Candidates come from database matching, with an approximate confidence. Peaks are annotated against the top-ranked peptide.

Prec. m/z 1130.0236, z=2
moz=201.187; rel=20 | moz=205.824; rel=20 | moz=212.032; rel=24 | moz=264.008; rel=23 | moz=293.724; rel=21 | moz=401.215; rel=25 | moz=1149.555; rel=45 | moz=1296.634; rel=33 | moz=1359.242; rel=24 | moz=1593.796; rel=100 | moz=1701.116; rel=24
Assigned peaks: y10 (1149.555), y11 (1296.634), y14 (1593.796)
Peptide matches:
1. NGESDYPVTFGPDIMNYLAR	about even
Measured neutral mass: 2258.033 Da

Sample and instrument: Organism: Bacillus subtilis subsp. subtilis str. 168. Sample conditions: strain: 168. Protein cleavage by trypsin. The experiment used Q Exactive as its mass spectrometer.